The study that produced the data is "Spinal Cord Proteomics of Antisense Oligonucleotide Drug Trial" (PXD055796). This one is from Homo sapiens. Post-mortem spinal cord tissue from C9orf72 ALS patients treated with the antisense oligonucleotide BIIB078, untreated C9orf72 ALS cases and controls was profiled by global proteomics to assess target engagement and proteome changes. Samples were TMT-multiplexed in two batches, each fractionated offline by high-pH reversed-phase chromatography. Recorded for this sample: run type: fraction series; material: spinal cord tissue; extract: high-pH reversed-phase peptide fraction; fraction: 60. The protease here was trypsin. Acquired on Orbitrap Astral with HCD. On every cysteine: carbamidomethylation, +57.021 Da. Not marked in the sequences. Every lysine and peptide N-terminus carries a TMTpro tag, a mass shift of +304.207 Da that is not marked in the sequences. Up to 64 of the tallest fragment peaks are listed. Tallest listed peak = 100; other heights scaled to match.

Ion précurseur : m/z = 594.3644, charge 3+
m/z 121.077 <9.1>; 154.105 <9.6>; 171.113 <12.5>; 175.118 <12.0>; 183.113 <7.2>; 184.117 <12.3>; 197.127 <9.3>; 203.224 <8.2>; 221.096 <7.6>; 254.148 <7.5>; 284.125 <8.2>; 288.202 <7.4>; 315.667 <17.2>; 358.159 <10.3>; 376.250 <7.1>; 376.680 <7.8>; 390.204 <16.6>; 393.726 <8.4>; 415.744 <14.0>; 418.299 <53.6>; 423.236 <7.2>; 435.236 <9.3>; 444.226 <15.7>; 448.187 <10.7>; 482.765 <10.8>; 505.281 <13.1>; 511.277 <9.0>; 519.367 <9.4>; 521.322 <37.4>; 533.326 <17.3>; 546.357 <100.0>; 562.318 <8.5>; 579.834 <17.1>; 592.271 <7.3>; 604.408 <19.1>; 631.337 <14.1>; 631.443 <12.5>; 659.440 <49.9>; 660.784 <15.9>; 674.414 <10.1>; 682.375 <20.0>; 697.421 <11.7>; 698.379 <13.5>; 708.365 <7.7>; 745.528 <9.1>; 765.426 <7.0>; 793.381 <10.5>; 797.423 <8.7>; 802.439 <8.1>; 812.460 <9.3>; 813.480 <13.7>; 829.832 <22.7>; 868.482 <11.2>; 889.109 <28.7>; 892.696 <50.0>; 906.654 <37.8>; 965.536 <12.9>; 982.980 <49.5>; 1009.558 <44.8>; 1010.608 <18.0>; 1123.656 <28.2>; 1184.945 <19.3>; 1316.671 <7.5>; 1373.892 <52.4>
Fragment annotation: 175.12 = y1 +R, 288.20 = y2 +L, 698.38 = y5 +CHL, 1009.56 = y8 +PTL, 505.28 = y8(2+), 418.30 = b1 +L, 546.36 = b2 +Q, 659.44 = b3 +I, 521.32 = y4-NH3, 631.44 = a3
Proposed peptide: LQIIPTLCHLLR
Estimated confidence: confident
Not ruled out: nothing close
Modified residues: only the fixed ones | Chemical formula: C75[13C]7H142N20[15N]2O19S | Monoisotopic mass: 1780.0718 Da | Precursor mass error: -0.2 ppm | Share of listed intensity explained: 30% | Bond coverage: 7 of 11 | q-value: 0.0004 | Source protein: Gasdermin-E (GSDME, O60443) | Precursor neutral mass: 1780.071 Da